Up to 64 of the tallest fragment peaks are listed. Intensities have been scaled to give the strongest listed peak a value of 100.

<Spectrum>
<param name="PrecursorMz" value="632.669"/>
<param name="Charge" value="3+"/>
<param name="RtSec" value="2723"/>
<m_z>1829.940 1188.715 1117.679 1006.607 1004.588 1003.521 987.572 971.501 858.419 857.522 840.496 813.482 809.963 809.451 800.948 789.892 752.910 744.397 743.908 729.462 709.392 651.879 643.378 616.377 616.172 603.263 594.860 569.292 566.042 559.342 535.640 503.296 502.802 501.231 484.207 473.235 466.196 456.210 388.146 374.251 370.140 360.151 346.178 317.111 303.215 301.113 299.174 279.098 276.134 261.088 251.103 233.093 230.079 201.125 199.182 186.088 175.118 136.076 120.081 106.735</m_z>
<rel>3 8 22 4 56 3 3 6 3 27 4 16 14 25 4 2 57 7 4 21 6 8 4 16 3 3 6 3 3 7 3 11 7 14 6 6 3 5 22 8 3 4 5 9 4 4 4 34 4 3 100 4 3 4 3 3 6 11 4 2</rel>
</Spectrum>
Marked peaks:
ion	m/z
y1+	175.118
y2+	303.215
y3+	374.251
y4+	503.296
y5+	616.377
y6+	729.462
y7+	857.522
y8+	1004.588
y8++	502.802
y9+	1117.679
y9++	559.342
y10+	1188.715
y10++	594.860
y11++	651.879
y12++	709.392
y13++	752.910
y14++	809.451
b2+	279.098
y7-NH3+	840.496
y8-NH3+	987.572
y13-H2O++	743.908
y13-NH3++	744.397
y14-NH3++	800.948
b2-H2O+	261.088
a2+	251.103
int NA	186.088
int IS	201.125
int DN	230.079
int FQ	276.134
int NAL	299.174
int DNA	301.113
int SDN	317.111
int SDNA	388.146
F immonium	120.081
Y immonium	136.076
Peptide: DYISDNALFQLLEAKR (confidence 99%)
Chemical formula: C85H134N22O27
Monoisotopic mass: 1894.9789 Da
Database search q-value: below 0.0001
Order taken from the database: D1-Y2
Further peaks fit a co-eluting peptide: SKEEVIGDIIGLLQSPAK (3+), giving y6+ 643.378, y8+ 813.482, b8+ 858.419, b9+ 971.501

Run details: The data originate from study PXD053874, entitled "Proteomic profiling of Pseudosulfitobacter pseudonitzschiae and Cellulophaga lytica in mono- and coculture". Species in the dataset: Cellulophaga lytica and Pseudosulfitobacter pseudonitzschiae. Sample details: material: cells from agar colonies; medium: RMAR agar (1.2% agar). Protease: trypsin. Instrument used: Orbitrap Exploris 480. Fragmentation used: HCD.